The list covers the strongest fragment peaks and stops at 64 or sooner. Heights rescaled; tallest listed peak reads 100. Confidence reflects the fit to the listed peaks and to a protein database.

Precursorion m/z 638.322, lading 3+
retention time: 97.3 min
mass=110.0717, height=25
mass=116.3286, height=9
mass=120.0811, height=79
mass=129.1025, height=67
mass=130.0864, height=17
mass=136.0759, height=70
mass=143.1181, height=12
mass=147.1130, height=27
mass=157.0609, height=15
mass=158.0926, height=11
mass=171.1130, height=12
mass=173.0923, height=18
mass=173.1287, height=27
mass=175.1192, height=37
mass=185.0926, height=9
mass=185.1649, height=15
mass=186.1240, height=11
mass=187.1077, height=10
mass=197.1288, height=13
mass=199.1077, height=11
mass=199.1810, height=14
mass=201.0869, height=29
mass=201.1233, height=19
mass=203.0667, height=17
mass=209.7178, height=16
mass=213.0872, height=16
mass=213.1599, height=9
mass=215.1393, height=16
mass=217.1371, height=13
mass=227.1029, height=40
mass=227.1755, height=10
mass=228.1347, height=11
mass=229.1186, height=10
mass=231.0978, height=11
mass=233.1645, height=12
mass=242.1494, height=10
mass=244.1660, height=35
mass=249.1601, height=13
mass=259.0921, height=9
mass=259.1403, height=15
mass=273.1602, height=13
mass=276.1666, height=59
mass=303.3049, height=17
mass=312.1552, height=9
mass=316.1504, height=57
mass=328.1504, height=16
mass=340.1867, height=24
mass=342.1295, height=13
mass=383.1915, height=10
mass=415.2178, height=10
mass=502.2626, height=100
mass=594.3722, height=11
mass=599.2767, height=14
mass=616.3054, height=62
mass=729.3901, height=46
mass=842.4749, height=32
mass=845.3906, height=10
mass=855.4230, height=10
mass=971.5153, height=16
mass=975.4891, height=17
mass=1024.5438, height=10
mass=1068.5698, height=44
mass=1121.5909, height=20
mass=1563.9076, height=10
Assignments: 175.1192 y1 | 276.1666 y2 | 502.2626 y4 | 616.3054 y5 | 729.3901 y6 | 842.4749 y7 | 971.5153 y8 | 1068.5698 y9 | 203.0667 b2 | 316.1504 b3 | 415.2178 b4 | 845.3906 b8 | 158.0926 y1-NH3 | 259.1403 y2-NH3 | 599.2767 y5-NH3 | 328.1504 int. ETP | 340.1867 int. PEL
Best match: SDLVAEETPELLNPETR
Confidence: confident
Modifications: none
Formula: C81H133N21O32
Share of listed intensity explained: 39%
Cleavages seen: 11 of 16
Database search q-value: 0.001
Source protein: Zinc transporter ZIP4 (Slc39a4, Q78IQ7)
Observed mass: 1911.944 Da
Order not shown by the fragments: S1-D2, A5-T8, P14-E15

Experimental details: Organism: Mus musculus. Sample details: strain: C57BL/6J; material: isolated lung alveolar type 2 cells; genotype: wild type (WT/CreERT). The proteins underwent trypsin digestion. Instrument and fragmentation method: Q Exactive HF, HCD.